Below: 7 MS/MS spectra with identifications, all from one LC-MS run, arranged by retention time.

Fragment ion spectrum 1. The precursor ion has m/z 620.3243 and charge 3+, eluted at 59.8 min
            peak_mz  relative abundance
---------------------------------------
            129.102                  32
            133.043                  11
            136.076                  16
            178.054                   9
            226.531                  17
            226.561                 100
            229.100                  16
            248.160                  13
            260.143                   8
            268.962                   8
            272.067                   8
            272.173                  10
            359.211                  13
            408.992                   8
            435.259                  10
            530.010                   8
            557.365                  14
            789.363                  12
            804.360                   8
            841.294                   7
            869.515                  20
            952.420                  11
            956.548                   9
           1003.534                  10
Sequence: MKVPMVGC(+57.02)SPTNPLVTK (confidence 90%)
Monoisotopic mass: 1857.9515 Da; Order not shown by the fragments: M1-K2, P4-C8, P10-N12, P13-V15, T16-K17
Labelled peaks: y1-H2O at 129.102; C(cam) immonium at 133.043; y2 at 248.160; b2 at 260.143; b3 at 359.211; y8++ at 435.259; y5 at 557.365; y8 at 869.515; y9 at 956.548

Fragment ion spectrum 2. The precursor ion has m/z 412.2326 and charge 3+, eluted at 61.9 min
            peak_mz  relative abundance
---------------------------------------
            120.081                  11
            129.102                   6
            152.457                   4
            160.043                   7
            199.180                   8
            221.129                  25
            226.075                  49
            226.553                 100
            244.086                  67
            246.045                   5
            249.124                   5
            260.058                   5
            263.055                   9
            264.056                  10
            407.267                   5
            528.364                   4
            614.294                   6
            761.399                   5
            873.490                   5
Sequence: TFIISEHFIK (confidence 90%)
Monoisotopic mass: 1233.6758 Da; Order not shown by the fragments: T1-F2, I4-H7, F8-K10
Labelled peaks: F immonium at 120.081; y1-H2O at 129.102; a2 at 221.129; b2 at 249.124; y3 at 407.267; y7 at 873.490

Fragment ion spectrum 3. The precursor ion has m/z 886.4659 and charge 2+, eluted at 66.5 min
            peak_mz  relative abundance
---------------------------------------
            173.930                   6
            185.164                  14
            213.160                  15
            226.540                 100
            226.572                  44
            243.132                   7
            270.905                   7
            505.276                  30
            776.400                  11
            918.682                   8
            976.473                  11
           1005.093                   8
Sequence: VLIEQNVEAGVDPNFK (confidence 90%)
Monoisotopic mass: 1770.9152 Da; Order not shown by the fragments: V1-L2, I3-V7, E8-A9, G10-D12, P13-K16
Labelled peaks: a2 at 185.164; b2 at 213.160; y4 at 505.276; y7 at 776.400; y9 at 976.473

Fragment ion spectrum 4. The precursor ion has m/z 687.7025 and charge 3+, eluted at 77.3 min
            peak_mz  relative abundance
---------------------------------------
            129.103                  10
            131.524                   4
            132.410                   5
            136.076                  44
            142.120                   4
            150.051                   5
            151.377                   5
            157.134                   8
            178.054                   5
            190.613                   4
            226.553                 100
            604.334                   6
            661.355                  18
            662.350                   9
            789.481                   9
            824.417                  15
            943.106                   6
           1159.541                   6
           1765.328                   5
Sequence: TKIYLVALDGYYGQELSK (confidence 90%)
Monoisotopic mass: 2060.0830 Da; Order not shown by the fragments: T1-A7, D9-Y11, Q14-K18
Labelled peaks: y1-H2O at 129.103; Y immonium at 136.076; y5 at 604.334; y6 at 661.355; b7 at 789.481; y7 at 824.417; y10 at 1159.541

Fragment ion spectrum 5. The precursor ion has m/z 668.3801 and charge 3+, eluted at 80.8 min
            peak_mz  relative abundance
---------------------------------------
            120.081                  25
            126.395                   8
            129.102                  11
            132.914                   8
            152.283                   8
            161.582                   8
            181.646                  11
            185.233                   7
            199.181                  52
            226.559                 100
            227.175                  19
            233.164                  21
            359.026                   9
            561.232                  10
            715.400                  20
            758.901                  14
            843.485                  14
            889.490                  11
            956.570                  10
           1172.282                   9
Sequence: LIFITDGGMVIKPTLEQK (confidence 90%)
Monoisotopic mass: 2002.1173 Da; Order not shown by the fragments: F3-I4, T5-V10, P13-K18
Labelled peaks: F immonium at 120.081; y1-H2O at 129.102; a2 at 199.181; b2 at 227.175; y6 at 715.400; y14++ at 758.901; y7 at 843.485; y8 at 956.570

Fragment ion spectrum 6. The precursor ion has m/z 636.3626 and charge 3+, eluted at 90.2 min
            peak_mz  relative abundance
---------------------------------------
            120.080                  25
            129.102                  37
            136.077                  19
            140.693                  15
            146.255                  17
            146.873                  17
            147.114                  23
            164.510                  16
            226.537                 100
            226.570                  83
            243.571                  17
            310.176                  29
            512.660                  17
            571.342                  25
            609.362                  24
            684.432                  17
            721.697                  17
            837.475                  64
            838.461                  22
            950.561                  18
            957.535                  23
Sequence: KLESLIGSEIDLSVLYK (confidence 90%)
Monoisotopic mass: 1906.0663 Da; Order not shown by the fragments: K1-L5, G7-E9, D11-L12, S13-L15
Labelled peaks: y1-H2O at 129.102; Y immonium at 136.077; y1 at 147.114; y2 at 310.176; b5 at 571.342; y5 at 609.362; b6 at 684.432; y7 at 837.475; y8 at 950.561; b9 at 957.535

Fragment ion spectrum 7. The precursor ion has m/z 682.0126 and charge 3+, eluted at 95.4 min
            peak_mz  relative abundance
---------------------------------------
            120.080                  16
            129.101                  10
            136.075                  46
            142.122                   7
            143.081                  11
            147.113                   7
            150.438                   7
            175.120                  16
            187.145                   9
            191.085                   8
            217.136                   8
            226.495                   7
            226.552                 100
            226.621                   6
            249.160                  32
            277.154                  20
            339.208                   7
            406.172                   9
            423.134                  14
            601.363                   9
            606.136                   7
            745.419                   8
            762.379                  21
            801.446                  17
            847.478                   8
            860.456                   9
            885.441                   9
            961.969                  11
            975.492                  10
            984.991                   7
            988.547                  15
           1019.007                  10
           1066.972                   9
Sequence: LYMIC(+57.02)FDIKDLETINR (confidence 90%)
Monoisotopic mass: 2043.0169 Da; Order not shown by the fragments: L1-Y2, M3-I4, C5-I8, L11-N15
Labelled peaks: F immonium at 120.080; Y immonium at 136.075; y1 at 175.120; a2 at 249.160; b2 at 277.154; internal C(+57.02)FD at 423.134; y6 at 745.419; y12++ at 762.379; y7 at 860.456; y8 at 988.547

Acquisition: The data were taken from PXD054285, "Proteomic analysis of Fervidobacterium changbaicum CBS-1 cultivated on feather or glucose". The sample under study is from Fervidobacterium changbaicum. Sample conditions: strain: CBS-1; genome: CP026721. The sample was digested using trypsin. Analysis was carried out on Orbitrap Exploris 480.